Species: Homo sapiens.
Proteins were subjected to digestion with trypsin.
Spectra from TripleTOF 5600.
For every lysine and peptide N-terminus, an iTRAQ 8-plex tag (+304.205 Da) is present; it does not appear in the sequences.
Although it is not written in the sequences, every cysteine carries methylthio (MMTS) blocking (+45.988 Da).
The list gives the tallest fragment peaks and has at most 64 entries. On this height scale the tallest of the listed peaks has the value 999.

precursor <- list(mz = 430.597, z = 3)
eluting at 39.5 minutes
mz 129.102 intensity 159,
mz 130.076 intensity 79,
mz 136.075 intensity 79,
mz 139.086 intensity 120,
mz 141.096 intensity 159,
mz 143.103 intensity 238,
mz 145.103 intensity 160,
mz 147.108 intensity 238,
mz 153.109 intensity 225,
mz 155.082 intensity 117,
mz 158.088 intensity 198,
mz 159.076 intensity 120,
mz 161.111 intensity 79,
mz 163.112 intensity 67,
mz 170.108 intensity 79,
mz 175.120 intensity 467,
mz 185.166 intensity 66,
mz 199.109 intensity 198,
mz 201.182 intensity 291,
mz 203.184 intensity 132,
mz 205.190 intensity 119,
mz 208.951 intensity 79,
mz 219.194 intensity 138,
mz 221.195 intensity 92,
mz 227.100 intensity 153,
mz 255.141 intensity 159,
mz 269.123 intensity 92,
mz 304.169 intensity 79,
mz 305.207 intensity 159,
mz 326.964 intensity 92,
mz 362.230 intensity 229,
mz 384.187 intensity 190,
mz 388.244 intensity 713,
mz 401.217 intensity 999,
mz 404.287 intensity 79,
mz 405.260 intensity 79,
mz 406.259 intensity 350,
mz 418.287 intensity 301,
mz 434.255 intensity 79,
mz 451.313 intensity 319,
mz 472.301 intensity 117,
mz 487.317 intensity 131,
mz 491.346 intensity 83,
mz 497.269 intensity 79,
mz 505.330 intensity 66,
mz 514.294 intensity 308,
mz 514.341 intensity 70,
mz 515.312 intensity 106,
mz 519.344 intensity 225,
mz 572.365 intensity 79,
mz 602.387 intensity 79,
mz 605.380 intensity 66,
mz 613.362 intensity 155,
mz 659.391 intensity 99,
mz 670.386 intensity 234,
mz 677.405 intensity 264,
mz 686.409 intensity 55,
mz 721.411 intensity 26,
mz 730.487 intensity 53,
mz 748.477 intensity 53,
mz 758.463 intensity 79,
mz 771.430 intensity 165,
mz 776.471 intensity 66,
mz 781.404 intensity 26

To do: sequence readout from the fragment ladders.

The precursor ion (m/z 430.597, charge 3+) has a neutral mass of 1288.769 Da.

Here is the y series, read from the C-terminus and starting from water plus a proton (19.018):
y1 175.120: +156.102 = R
y3 401.217: +226.097 = a gap that may be E + P (this step gives no order)
y4 514.294: +113.077 = L/I
y5 613.362: +99.068 = V
y6 670.386: +57.024 = G
y7 771.430: +101.044 = T
Remaining mass between the last y ion and MH+: 518.35 = a gap that may be L/I + T, after taking off the terminal +304.21 (this step gives no order)

b ladder from the N-terminus, baseline proton = 1.007:
b1 406.259: +405.252 = T with the terminal +304.21
b2 519.344: +113.085 = L/I
b4 677.405: +158.061 = a gap that may be A + S, or G + T (this step gives no order)
b5 776.471: +99.066 = V

Combined: TLTGVL{226.097}R. These steps give only the mass of each gap. I and L are not distinguished.

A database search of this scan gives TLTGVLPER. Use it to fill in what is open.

PE weighs 226.095, for the gap of 226.097.
Total: 1288.766 Da calculated, 1288.769 Da from the precursor.

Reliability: 0.99
Peak identities: 175.120: y1 | 401.217: y3 | 514.294: y4 | 613.362: y5 | 670.386: y6 | 771.430: y7 | 406.259: b1 | 519.344: b2 | 677.405: b4 | 776.471: b5 | 384.187: y3-NH3 | 497.269: y4-NH3 | 434.255: y8-NH3²⁺ | 602.387: b3-H2O | 659.391: b4-H2O | 758.463: b5-H2O | 491.346: a2